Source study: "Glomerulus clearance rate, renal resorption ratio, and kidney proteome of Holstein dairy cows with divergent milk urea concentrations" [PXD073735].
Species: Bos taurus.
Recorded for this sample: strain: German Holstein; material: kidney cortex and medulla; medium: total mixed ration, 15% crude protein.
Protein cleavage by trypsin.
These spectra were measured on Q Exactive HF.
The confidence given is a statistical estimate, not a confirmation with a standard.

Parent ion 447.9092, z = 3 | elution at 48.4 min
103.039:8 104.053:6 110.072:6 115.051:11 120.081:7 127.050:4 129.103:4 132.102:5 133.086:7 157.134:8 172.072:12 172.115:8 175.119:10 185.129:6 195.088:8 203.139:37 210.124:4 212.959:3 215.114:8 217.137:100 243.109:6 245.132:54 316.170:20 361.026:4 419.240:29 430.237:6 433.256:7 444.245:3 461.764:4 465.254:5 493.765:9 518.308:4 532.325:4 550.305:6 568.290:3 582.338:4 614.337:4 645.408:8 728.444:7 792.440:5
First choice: GGGAIGHM(ox)LLPFR, probability 99%
PTMs: oxidation on M8; Precursor mass error: +2.6 ppm; Explained intensity: 36%; Bonds covered: 10 of 12; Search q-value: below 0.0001; Taxon: Bos taurus; Residues whose order the peaks leave open: P11-F12
Interpreted peaks: 104.05 = imm. M | 110.07 = imm. H | 115.05 = b2 | 120.08 = imm. F | 172.07 = b3 | 175.12 = y1 | 210.12 = y3^2+ | 215.11 = a4 | 243.11 = b4 | 419.24 = y3 | 433.26 = y7-64^2+ | 461.76 = y8-64^2+ | 465.25 = y7^2+ | 493.77 = y8^2+ | 518.31 = y9-64^2+ | 532.33 = y4 | 550.31 = y9^2+ | 582.34 = y11-64^2+ | 614.34 = y11^2+ | 645.41 = y5 | 728.44 = y6-64 | 792.44 = y6